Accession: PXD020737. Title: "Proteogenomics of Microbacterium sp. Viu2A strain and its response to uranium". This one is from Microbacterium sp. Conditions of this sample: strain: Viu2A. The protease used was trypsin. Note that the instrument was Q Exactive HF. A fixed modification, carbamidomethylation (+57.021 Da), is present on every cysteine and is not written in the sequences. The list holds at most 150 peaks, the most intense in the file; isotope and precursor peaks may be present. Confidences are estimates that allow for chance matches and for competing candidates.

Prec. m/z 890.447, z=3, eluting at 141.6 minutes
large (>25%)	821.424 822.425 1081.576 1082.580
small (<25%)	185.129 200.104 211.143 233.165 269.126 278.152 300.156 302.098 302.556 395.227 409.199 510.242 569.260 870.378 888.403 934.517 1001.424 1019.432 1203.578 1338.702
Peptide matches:
#1 ALDDATAETMLAQGTVFIPTLTMMK (prob. 99%)
Cleavages seen: 12 of 24 | Measured neutral mass: 2668.319 Da | Order not shown by the fragments: A1-L2, D4-T9, L11-A12, G14-V16, P19-L21, M24-K25
Fragment assignments: y(2) = 278.152, y(3) = 409.199, y(4) = 510.242, y(7) = 821.424, y(8) = 934.517, y(9) = 1081.576, y(12) = 1338.702, b(2) = 185.129, b(3) = 300.156, b(9) = 888.403, b(10) = 1019.432, b(12) = 1203.578, b(6)-H2O = 569.260, b(9)-H2O = 870.378, b(10)-H2O = 1001.424, int. AQ = 200.104, int. IP = 211.143, int. DDA = 302.098, y(7) 13C = 822.425, y(9) 13C = 1082.580